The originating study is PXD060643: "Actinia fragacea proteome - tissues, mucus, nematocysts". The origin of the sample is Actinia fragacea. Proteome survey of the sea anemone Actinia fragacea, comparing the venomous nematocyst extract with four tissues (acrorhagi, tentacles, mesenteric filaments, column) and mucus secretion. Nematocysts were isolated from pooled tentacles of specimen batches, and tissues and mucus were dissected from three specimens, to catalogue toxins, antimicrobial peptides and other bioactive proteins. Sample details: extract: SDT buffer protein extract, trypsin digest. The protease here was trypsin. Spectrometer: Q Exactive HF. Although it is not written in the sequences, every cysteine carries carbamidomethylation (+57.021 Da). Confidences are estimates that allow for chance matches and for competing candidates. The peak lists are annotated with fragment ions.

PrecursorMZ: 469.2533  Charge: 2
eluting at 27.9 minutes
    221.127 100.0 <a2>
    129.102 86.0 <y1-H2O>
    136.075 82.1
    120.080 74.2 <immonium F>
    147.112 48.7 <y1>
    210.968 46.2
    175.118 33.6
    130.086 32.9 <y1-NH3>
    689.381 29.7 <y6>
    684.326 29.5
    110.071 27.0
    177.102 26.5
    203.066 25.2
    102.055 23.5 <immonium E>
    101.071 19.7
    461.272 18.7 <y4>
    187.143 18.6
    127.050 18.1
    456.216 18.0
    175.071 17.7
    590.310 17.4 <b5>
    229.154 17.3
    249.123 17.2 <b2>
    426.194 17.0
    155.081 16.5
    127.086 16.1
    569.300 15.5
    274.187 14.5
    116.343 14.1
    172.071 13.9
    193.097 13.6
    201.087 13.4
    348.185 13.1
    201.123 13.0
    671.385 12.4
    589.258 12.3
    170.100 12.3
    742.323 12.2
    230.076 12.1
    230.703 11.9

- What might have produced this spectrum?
  TFVELSNK - 99%

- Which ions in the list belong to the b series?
  b2 and b5.

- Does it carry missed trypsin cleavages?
  No, none.

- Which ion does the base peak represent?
  The peak at m/z 221.127 is assigned to a2, which represents the first 2 residues (TF), charge 1+, minus CO.